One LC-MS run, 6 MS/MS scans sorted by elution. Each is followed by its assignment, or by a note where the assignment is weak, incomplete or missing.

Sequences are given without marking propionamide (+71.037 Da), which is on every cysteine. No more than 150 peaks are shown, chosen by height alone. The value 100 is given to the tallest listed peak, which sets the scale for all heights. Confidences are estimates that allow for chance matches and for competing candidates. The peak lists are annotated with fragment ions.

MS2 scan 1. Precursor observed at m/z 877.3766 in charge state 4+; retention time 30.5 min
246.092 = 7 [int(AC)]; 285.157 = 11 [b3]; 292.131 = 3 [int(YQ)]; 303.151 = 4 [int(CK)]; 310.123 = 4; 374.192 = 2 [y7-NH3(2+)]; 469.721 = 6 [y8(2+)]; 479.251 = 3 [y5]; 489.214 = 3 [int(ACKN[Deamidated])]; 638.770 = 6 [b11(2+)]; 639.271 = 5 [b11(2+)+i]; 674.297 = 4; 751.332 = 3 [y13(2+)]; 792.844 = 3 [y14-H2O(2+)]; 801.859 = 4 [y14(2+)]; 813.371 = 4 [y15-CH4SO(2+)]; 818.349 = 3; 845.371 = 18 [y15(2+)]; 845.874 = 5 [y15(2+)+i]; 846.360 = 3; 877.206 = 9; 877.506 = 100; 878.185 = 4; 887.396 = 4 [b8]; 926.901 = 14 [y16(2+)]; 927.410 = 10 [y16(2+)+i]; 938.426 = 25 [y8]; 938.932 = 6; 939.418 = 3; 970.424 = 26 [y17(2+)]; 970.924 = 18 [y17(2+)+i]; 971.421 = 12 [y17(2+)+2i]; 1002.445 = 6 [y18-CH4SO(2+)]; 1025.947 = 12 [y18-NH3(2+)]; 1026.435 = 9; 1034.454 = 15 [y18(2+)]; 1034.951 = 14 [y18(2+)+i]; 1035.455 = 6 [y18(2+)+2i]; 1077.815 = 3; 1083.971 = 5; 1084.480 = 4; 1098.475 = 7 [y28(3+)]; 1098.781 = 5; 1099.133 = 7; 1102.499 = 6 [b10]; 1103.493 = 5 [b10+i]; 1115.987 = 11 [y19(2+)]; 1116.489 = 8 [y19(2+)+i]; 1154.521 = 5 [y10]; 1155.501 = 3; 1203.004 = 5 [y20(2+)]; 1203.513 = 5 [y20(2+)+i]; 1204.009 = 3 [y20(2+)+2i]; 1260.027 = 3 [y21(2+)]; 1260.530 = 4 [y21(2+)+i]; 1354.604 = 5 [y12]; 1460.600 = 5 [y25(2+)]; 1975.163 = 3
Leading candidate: NVACKN[Deamidated]GQTNCYQSYSTM[Oxidation]SITDCRETGSSK, strong; alternatively NVACKNGQ[Deamidated]TNCYQSYSTM[Oxidation]SITDCRETGSSK, very weak
The site of the modification is ambiguous.
Modifications: deamidation on N6 and oxidation on M18; Calculated mass: 3505.4854 Da; Species: Bos taurus

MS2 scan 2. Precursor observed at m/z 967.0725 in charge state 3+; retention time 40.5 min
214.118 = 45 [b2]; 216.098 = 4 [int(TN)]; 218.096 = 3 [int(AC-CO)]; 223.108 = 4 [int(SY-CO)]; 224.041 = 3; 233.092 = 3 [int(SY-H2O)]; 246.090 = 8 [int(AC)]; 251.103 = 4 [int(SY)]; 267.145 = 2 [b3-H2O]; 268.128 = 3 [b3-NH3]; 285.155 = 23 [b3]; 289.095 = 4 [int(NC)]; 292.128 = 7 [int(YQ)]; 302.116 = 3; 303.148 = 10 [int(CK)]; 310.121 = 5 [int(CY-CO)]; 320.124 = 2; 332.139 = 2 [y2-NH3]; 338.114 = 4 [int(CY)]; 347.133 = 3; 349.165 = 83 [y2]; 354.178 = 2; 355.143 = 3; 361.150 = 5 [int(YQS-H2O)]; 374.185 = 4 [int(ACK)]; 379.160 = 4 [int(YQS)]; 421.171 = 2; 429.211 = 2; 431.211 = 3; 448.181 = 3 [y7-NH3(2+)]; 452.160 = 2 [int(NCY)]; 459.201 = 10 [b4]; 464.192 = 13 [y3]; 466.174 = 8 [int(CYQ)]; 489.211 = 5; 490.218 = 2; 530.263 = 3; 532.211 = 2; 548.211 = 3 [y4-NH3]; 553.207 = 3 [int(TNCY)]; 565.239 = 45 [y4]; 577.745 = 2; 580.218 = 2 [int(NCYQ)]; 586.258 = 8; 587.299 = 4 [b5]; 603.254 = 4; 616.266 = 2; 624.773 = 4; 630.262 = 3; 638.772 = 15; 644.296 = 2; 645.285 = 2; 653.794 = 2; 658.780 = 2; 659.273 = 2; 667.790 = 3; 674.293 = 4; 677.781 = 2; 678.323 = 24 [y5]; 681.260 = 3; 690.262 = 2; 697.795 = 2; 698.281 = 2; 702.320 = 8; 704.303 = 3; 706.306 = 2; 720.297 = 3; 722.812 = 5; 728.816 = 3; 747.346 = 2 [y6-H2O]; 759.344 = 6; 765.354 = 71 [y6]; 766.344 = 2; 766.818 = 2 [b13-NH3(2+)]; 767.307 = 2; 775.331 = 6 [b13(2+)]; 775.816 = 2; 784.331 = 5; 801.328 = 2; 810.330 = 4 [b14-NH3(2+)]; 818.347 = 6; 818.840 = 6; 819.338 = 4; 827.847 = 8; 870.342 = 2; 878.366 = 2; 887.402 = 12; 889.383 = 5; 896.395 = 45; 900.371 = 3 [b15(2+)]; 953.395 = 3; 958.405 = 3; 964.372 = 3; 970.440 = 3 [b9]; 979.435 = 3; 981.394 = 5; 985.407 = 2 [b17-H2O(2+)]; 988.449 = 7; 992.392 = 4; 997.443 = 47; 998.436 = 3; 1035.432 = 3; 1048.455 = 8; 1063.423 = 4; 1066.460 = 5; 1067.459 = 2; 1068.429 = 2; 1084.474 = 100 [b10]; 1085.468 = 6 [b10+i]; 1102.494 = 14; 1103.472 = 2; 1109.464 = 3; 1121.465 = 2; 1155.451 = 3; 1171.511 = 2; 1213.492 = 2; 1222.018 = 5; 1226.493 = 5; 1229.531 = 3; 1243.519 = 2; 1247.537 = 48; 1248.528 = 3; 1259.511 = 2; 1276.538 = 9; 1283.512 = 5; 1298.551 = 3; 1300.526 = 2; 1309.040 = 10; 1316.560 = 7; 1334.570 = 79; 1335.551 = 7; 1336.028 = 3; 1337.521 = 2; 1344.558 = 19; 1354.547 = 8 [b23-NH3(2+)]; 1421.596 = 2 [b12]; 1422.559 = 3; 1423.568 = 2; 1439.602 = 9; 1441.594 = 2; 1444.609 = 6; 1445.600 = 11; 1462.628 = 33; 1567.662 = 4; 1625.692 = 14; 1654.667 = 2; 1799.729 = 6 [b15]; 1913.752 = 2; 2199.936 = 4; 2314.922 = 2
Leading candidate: NVACKN[Ammonia-loss]GQTNCYQSYSTM[Oxidation]SITDCR, very weak; alternatively NVACKNGQ[Ammonia-loss]TNCYQSYSTM[Oxidation]SITDCR, very weak; alternatively NVACKNGQTN[Ammonia-loss]CYQSYSTM[Oxidation]SITDCR, very weak
The site of the modification is ambiguous.

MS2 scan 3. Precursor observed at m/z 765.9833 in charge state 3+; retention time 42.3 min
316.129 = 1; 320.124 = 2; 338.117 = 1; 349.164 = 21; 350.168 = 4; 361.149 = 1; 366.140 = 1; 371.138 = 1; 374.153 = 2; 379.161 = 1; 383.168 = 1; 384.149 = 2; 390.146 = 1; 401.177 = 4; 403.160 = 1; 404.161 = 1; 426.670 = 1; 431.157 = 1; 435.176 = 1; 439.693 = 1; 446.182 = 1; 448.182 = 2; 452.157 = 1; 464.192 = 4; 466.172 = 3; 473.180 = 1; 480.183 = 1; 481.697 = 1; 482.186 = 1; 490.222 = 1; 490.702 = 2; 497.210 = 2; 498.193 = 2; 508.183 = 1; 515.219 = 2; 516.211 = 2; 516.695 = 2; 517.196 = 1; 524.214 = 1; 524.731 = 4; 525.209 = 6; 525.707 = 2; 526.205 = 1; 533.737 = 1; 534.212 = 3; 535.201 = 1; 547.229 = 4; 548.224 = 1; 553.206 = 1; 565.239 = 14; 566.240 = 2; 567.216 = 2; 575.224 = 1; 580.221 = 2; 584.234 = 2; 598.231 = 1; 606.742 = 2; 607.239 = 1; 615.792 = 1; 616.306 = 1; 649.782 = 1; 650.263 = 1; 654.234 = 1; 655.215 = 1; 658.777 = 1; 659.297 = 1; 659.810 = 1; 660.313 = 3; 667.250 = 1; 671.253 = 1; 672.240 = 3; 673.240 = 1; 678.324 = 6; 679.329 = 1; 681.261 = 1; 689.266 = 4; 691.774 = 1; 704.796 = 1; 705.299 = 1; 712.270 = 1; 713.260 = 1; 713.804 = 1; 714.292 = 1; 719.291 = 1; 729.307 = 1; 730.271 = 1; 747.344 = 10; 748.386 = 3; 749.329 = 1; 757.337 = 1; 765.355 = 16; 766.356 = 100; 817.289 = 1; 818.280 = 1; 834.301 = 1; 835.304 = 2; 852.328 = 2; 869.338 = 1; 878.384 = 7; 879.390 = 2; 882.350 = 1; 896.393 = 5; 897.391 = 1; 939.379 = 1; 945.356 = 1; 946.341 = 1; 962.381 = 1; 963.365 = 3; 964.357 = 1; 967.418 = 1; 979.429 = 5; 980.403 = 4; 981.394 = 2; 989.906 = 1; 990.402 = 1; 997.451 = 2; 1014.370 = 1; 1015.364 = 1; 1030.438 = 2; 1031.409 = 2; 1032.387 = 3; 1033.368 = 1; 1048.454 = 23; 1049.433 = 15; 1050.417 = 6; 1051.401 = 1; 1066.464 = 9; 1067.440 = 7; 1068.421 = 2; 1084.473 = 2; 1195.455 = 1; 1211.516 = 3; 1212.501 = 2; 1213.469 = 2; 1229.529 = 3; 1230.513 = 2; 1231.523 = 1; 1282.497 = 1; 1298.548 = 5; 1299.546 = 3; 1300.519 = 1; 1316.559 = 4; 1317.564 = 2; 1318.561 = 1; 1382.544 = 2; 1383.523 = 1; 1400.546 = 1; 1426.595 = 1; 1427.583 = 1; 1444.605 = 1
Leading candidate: no peptide assigned

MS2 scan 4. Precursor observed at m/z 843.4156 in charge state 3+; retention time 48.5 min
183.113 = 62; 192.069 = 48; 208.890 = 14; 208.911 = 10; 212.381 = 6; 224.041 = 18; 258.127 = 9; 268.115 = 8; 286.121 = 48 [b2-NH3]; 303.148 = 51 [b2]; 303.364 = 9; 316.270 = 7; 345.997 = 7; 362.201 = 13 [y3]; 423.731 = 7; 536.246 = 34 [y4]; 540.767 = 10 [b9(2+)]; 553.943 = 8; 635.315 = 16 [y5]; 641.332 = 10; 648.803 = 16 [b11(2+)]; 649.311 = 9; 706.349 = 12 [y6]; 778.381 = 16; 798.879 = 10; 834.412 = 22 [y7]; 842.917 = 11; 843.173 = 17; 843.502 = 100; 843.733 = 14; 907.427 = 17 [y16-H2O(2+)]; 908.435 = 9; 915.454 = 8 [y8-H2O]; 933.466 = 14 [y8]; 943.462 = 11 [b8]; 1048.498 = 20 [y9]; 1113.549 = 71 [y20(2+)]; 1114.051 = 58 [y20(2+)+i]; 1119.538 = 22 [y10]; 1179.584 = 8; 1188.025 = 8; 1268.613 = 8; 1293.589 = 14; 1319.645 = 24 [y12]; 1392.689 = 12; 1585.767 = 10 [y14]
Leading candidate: CKPVN[Ammonia-loss]TFVHESLADVQAVCSQK, moderate

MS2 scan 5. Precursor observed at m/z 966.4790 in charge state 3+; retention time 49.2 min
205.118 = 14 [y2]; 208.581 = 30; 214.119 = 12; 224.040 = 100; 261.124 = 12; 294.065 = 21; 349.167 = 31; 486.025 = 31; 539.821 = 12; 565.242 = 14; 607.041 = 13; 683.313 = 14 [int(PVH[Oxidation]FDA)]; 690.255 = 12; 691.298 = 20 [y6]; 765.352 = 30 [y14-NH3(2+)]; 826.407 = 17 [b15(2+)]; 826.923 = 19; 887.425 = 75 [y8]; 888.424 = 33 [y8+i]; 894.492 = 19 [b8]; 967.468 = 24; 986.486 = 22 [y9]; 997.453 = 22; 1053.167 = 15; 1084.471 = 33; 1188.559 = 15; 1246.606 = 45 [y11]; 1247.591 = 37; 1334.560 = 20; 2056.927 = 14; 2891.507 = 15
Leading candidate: TTQANKHIIVACEGNPYVPVH[Oxidation]FDASV, very weak

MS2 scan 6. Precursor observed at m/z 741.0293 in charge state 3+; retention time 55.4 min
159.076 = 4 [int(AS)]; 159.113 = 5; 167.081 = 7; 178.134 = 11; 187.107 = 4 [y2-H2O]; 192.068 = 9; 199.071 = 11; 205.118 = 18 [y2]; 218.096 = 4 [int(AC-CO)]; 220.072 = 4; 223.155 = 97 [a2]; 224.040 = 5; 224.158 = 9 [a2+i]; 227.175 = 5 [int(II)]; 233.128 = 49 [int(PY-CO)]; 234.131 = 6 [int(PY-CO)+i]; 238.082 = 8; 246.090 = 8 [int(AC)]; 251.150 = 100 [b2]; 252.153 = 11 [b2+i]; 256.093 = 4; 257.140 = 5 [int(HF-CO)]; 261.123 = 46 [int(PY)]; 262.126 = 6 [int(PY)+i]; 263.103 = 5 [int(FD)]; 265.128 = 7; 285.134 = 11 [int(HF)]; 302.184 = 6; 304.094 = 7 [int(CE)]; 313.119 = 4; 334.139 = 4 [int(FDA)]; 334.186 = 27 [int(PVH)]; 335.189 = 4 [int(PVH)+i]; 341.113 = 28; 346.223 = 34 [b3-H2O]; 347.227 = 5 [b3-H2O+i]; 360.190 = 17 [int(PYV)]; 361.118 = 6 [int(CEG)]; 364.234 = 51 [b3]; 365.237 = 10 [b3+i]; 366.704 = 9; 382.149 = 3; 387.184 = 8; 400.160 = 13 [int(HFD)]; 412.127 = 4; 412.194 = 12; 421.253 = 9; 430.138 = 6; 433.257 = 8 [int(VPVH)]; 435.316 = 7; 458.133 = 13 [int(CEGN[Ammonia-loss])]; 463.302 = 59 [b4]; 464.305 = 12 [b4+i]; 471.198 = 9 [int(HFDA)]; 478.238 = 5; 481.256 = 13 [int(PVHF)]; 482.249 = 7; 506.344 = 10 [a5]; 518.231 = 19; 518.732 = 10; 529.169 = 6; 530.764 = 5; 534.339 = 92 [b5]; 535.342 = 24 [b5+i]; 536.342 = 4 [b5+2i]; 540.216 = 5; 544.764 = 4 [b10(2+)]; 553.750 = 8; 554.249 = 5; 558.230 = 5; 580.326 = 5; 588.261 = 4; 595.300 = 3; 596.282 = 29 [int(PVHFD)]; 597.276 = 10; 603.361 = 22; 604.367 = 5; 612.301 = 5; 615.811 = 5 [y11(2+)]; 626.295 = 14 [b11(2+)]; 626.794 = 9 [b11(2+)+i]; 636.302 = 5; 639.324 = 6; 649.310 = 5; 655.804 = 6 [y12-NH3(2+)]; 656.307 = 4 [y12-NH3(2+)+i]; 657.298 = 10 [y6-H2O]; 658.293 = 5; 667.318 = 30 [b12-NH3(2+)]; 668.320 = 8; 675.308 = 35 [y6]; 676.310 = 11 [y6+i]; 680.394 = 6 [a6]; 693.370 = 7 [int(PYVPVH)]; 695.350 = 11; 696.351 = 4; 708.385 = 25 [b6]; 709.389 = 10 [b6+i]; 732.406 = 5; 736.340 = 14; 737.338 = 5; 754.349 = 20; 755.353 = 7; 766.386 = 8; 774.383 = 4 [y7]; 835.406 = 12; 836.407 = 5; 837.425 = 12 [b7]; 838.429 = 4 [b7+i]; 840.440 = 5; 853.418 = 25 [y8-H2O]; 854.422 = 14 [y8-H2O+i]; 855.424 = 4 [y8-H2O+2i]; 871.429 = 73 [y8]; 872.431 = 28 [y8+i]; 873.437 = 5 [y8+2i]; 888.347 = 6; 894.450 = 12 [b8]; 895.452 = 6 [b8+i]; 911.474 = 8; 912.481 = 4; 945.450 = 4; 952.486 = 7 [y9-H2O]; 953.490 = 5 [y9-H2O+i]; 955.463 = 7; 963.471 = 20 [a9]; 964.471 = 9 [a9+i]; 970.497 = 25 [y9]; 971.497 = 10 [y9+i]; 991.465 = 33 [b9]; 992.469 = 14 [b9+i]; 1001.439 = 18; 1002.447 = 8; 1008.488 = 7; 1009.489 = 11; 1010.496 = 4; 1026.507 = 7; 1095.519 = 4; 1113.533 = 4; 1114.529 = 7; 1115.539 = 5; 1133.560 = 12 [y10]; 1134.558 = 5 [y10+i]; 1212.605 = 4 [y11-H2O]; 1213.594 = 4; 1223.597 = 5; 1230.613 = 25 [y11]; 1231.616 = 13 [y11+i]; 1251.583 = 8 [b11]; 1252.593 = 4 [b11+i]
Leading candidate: HIIVACEGN[Ammonia-loss]PYVPVHFDASV, strong
Modifications: ammonia loss on N9; Calculated mass: 2220.0674 Da; Species: Bos taurus

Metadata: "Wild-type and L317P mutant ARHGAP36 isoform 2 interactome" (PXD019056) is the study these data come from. The sample is from Mus musculus. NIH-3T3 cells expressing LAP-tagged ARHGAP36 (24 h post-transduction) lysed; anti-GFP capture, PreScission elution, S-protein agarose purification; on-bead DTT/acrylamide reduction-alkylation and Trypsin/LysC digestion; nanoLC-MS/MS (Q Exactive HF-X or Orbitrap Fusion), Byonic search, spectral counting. Sample conditions: strain: NIH-3T3; material: fibroblast cells; treatment: retroviral transduction of ARHGAP36-LAP; time: 24 hours after transduction; medium: DMEM with 10% calf serum; extract: LAP tandem affinity purification (anti-GFP and S-protein beads), on-bead digest. Digestion enzyme: trypsin.